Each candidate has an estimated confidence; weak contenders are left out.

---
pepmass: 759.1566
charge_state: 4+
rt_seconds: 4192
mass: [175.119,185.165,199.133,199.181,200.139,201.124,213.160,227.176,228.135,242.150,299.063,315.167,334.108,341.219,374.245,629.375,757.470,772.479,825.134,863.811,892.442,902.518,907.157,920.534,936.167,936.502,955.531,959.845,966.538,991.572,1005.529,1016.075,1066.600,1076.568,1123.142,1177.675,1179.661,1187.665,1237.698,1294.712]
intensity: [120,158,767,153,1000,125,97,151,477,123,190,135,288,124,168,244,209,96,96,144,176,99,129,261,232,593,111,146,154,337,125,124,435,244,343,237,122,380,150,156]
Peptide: (cam)-VASMDVELTVEERNLLSVAYKNVIGAR [medium]
Neutral mass: 3032.597 Da
Explained peaks:
- 175.119: y1
- 185.165: internal VI-CO
- 199.181: internal LL-CO
- 200.139: a2
- 201.124: internal TV
- 213.160: internal VI
- 227.176: internal LL
- 228.135: b2
- 242.150: internal IGA
- 315.167: b3
- 334.108: internal SMD
- 341.219: internal NLL
- 629.375: y6
- 757.470: y7
- 825.134: y22^3+
- 907.157: y24^3+
- 920.534: y8
- 936.167: y25^3+
- 936.502: y25^3+ isotope
- 959.845: y26^3+
- 966.538: y17^2+
- 991.572: y9
- 1016.075: y18^2+
- 1066.600: y19^2+
- 1123.142: y20^2+
- 1177.675: y11
- 1187.665: y21^2+
- 1294.712: y23^2+

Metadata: Sample from Drosophila melanogaster. Digestion: trypsin. Instrument = Orbitrap Eclipse; fragmentation = HCD.